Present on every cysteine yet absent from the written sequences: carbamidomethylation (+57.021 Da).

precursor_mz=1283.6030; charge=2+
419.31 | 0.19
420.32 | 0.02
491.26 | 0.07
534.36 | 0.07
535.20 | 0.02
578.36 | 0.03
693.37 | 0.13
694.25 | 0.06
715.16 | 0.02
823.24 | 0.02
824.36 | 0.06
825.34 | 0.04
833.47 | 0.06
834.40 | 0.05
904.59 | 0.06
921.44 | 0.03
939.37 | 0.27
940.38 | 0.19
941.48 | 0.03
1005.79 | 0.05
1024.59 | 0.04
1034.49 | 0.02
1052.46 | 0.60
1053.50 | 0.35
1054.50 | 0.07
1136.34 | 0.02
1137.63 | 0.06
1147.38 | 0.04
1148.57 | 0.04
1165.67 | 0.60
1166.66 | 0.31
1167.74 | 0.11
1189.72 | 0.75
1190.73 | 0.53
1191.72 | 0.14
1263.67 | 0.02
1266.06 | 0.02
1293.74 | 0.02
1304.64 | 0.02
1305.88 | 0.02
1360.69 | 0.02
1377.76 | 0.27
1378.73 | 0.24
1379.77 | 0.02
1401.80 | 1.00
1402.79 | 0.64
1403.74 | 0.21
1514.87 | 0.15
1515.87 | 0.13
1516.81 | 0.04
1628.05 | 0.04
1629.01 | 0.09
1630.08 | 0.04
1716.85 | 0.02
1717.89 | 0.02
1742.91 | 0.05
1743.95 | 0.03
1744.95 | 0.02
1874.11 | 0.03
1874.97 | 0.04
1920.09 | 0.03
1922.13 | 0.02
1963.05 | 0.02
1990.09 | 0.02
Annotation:
419.31,y3
420.32,y3 M+1
491.26,b4
534.36,y4
535.20,y4 M+1
578.36,b5
693.37,b6
694.25,b6 M+1
824.36,b7
825.34,b7 M+1
833.47,y6
904.59,y7
921.44,b8-H2O
939.37,b8
940.38,b8 M+1
1005.79,y8
1024.59,a9
1034.49,b9-H2O
1052.46,b9
1053.50,b9 M+1
1137.63,a10
1165.67,b10
1166.66,b10 M+1
1189.72,y10
1190.73,y10 M+1
1304.64,y11
1360.69,b12-NH3
1377.76,b12
1378.73,b12 M+1
1401.80,y12
1402.79,y12 M+1
1514.87,y13
1515.87,y13 M+1
1628.05,y14
1716.85,b16-NH3
1717.89,b16-NH3 M+1
1742.91,y15
1743.95,y15 M+1
1874.11,y16
1874.97,y16 M+1
1920.09,b17
Interpretation: [Gln->pyro-Glu]-QIHESDMDLLPDPSTAWIDPFR - confident, 99%
Formula: C115H168N28O37S | Calculated monoisotopic mass: 2565.1846 Da | Precursor mass error: +2.7 ppm | Backbone bonds with an ion: 15 of 21 | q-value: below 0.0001 | Protein's organism: Cutibacterium granulosum

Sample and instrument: organism=Cutibacterium granulosum DSM 20700. Proteolytic enzyme: trypsin. Tandem mass spectra were obtained on Orbitrap Fusion Lumos by means of CID fragmentation. Fragment m/z values are accurate only to about 0.5.